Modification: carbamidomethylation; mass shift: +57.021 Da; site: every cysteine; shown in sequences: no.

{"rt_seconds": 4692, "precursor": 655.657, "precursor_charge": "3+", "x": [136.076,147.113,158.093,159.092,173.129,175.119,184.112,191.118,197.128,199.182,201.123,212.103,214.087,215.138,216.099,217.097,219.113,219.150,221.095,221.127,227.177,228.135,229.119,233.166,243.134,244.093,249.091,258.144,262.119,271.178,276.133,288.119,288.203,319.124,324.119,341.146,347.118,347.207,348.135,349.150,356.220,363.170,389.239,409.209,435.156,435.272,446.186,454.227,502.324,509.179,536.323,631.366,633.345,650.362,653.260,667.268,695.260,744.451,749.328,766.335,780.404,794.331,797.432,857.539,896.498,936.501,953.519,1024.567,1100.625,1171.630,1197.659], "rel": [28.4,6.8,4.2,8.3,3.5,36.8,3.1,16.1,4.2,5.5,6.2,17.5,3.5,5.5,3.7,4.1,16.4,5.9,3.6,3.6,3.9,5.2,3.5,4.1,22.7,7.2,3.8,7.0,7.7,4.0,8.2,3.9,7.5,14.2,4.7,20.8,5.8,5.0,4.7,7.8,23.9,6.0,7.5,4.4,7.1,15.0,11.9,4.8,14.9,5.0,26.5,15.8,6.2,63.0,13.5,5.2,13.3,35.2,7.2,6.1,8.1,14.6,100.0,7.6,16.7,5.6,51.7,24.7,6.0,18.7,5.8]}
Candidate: YGQCWVFAGVFNTFLR
Certainty: very strong
Elemental formula: C94H129N23O22S; Calculated mass: 1963.9403 Da; Share of listed intensity explained: 65%; Backbone bonds with an ion: 14 of 15; Taxon: Mus musculus; Observed mass: 1963.949 Da
Interpreted peaks:
ion	m/z
imm Y	136.076
y1-NH3	158.093
imm W	159.092
y1	175.119
internal FA-CO	191.118
internal NT	216.099
internal FA	219.113
b2	221.095
internal AGV	228.135
internal FN	262.119
y2-NH3	271.178
internal FAG	276.133
y2	288.203
internal CW-CO	319.124
internal CW	347.118
b3	349.150
internal FNT	363.170
y3	435.272
internal CWV	446.186
b4	509.179
y4	536.323
y5-NH3	633.345
y5	650.362
a5	667.268
b5	695.260
a6	766.335
y6-NH3	780.404
b6	794.331
y6	797.432
y7	896.498
y8-NH3	936.501
y8	953.519
y9	1024.567
y10	1171.630

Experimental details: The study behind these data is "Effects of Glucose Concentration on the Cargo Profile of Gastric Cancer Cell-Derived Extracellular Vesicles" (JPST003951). Material from Mus musculus was analysed. Experimental condition: strain: GAN-KP gastric cancer cells; material: extracellular vesicles from conditioned medium. The digesting enzyme was trypsin. Tandem mass spectra were obtained on Q Exactive.